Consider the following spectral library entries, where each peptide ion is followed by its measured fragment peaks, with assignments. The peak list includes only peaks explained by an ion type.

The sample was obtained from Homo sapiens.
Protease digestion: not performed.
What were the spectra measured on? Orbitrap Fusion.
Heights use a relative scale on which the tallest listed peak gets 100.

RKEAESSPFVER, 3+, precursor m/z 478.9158
102.054	3	Imm-E
112.087	1	Imm-R-NH3
175.119	5	y1
201.086	1	int(EA)
217.134	3	int(PF-CO)
245.128	3	int(PF)
304.160	3	y2
307.665	1	b5²⁺
342.177	2	b6-H2O²⁺
351.181	2	b6²⁺
396.235	2	b3-H2O
403.230	15	y3
414.246	2	b3
485.282	2	b4
550.297	34	y4
586.332	4	a5
614.326	10	b5
630.322	3	y5-NH3
647.351	100	y5
673.363	3	a6
683.347	4	b6-H2O
701.353	5	b6
734.381	9	y6
760.393	10	a7
770.379	16	b7-H2O
788.388	15	b7
821.415	11	y7
Reliability: very strong, 99%